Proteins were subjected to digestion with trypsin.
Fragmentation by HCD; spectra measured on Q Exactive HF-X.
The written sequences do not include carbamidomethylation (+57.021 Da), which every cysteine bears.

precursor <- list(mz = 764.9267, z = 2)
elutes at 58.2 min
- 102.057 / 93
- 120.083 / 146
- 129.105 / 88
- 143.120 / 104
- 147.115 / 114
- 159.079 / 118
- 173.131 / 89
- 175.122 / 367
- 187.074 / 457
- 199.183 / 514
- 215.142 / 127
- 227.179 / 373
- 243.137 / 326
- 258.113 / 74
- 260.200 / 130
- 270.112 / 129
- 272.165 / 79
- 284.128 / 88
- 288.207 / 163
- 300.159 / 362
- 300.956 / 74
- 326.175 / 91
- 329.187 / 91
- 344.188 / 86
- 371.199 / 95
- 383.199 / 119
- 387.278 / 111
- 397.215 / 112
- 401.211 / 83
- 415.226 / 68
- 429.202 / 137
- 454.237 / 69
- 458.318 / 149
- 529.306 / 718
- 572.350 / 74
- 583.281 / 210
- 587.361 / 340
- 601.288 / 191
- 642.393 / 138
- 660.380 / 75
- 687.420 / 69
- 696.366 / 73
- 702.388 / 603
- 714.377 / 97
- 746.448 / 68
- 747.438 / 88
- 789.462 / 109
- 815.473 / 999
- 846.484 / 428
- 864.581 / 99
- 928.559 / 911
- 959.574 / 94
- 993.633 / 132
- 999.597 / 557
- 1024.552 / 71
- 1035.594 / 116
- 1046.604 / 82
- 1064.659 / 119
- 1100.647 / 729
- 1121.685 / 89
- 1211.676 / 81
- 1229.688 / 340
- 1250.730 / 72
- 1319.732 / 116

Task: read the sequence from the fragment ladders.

The 2+ precursor at m/z 764.9267 corresponds to a neutral mass of 1527.839 Da.

The y ions, taken from the C-terminus, build up from water plus a proton (19.018):
y1 175.122: +156.104 = R
y2 288.207: +113.085 = L/I
y3 387.278: +99.071 = V
y4 458.318: +71.040 = A
y5 587.361: +129.043 = E
y6 702.388: +115.027 = D
y7 815.473: +113.085 = L/I
y8 928.559: +113.086 = L/I
y9 999.597: +71.038 = A
y10 1100.647: +101.050 = T
y11 1229.688: +129.041 = E
Difference between MH+ and the last y ion: 299.16 = perhaps L/I + W (order unknown)

b series, reading in from the N-terminus, initial value a proton (1.007):
b(n) 187.074: +186.067 = perhaps W, or A + D, or E + G (order unknown)
b(n) 300.159: +113.085 = L/I
b(n) 429.202: +129.043 = E
b(n) 601.288: +172.086 = perhaps A + T (order unknown)
b(n) 714.377: +113.089 = L/I

Sequence with mass gaps: [gap 186.067]LETALLDEAVLR. L stands for leucine or isoleucine, which have the same mass.

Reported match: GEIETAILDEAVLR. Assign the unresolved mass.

186.067 = GE (calculated 186.064)
Total: 1527.814 Da calculated, 1527.839 Da from the precursor.

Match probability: 99%
Fragment ions: 102.057 immonium E, 159.079 a2, 175.122 y1, 187.074 b2, 199.183 internal-IL-CO, 215.142 internal-EI-CO, 227.179 internal-IL, 243.137 internal-EI, 272.165 a3, 288.207 y2, 300.159 b3, 326.175 internal-IET-H2O, 344.188 internal-IET, 387.278 y3, 401.211 a4, 415.226 internal-IETA, 429.202 b4, 458.318 y4, 583.281 b6-H2O, 587.361 y5, 601.288 b6, 696.366 b7-H2O, 702.388 y6, 714.377 b7, 815.473 y7, 928.559 y8, 999.597 y9, 1100.647 y10, 1211.676 y11-H2O, 1229.688 y11